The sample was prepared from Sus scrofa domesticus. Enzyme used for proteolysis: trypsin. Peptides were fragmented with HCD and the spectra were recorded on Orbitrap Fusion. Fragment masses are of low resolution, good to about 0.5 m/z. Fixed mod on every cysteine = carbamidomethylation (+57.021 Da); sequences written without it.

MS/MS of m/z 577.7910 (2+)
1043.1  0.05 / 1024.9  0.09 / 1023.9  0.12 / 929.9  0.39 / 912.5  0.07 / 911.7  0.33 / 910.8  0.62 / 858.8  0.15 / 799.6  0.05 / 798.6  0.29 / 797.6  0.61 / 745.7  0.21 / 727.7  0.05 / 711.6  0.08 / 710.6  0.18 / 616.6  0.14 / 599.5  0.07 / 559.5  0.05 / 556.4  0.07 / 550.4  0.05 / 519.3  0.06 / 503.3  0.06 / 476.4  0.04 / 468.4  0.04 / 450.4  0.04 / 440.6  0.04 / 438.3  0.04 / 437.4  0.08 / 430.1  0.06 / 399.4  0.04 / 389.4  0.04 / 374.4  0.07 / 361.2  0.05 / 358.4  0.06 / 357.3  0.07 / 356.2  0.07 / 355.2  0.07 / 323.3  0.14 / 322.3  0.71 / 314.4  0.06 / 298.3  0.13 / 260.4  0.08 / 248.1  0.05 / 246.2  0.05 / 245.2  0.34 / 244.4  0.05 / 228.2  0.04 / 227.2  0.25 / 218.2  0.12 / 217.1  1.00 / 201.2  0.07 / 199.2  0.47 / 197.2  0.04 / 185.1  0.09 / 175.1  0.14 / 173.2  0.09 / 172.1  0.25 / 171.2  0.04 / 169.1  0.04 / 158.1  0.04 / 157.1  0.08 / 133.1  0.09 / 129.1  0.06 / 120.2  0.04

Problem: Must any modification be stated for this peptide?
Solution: No, nothing to report.

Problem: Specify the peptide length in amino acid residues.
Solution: Its length is 9 residues.

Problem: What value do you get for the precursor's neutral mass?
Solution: Subtract 1.00728 from the m/z and multiply the result by 2: 1153.567 Da.

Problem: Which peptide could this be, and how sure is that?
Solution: MLLSCIDFR
Chance of being right: 0.99

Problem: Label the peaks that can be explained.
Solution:
mz,ion
120.2,immonium F
175.1,y1
217.1,a2
227.2,b2-H2O
245.2,b2
322.3,y2
437.4,y3
550.4,y4
710.6,y5
711.6,y5 13C
797.6,y6
798.6,y6 13C
910.8,y7
911.7,y7 13C
1023.9,y8
1024.9,y8 13C

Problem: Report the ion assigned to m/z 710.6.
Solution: What appears at m/z 710.6 is y5, namely the last 5 residues (CIDFR), charge 1+.

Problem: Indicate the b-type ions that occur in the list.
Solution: b2.

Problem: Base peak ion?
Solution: m/z 217.1 is labelled a2, which refers to the first 2 residues (ML), charge 1+, minus CO.

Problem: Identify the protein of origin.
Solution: L-fuconate dehydratase (A0A8D0X955), residues 145 to 153 (other genes whose proteins hold it: 7).